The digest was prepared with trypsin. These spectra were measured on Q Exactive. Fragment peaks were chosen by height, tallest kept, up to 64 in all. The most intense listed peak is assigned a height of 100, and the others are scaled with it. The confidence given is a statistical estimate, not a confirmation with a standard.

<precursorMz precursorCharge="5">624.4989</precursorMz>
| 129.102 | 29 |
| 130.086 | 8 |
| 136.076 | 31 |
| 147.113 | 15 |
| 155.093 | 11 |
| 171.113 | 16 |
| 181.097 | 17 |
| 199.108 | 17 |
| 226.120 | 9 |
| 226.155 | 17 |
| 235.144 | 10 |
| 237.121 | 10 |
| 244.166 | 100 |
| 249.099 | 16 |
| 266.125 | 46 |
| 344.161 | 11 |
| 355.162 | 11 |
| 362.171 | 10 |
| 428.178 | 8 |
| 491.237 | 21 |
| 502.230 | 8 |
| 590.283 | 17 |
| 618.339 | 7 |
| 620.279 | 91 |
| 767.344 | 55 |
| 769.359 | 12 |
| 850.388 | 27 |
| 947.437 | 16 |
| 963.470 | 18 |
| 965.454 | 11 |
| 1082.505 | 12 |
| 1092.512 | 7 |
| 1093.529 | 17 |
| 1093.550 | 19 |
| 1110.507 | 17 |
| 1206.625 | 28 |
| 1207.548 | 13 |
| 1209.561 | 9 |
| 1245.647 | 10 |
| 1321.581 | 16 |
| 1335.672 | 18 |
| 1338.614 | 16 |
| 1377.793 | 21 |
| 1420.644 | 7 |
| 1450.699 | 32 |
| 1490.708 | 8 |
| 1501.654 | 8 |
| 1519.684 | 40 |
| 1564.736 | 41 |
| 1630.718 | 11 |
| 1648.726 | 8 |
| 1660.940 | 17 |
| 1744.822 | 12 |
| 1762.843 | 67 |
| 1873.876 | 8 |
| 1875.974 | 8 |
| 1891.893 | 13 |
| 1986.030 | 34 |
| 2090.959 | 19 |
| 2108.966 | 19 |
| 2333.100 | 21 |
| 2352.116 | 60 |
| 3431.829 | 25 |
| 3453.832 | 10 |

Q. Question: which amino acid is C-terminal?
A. Lysine [K].

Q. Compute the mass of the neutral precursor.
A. It comes to 3117.458 Da, via (m/z − 1.00728) × 5.

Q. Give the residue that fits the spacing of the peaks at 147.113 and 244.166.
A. The match is proline (P): gap 97.053, residue mass 97.053.

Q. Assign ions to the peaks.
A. {"129.102": "y1-H2O", "130.086": "y1-NH3", "136.076": "Imm-Y", "147.113": "y1", "171.113": "internal PT-CO", "181.097": "internal PT-H2O", "199.108": "internal PT", "226.120": "internal QP", "226.155": "y2-H2O", "235.144": "y4-H2O++", "244.166": "y2", "249.099": "b2-NH3", "266.125": "b2", "344.161": "internal PTY-H2O", "355.162": "internal PQE", "362.171": "internal PTY", "428.178": "internal PTND", "491.237": "b4", "502.230": "internal PQEF", "590.283": "internal PTYVE", "620.279": "b5", "767.344": "b6", "769.359": "b13-NH3++", "947.437": "b8-H2O", "965.454": "b8", "1093.550": "y9", "1110.507": "b9-H2O", "1206.625": "y10", "1209.561": "b10-H2O", "1335.672": "y11", "1338.614": "b11-H2O", "1450.699": "y12", "1564.736": "y13", "1744.822": "y15-H2O", "1762.843": "y15", "1873.876": "y16-H2O", "1891.893": "y16", "2352.116": "y20"}

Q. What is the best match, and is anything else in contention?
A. HQPQEFPTYVEPTNDEICEAFRKDPK
Posterior probability: 0.99

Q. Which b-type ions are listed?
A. b2, b4, b5, b6 and b8.

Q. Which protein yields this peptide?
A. Vitamin D-binding protein (GC, Q3MHN5, Bos taurus), residues 128 to 153; number of other genes with the same peptide: 1.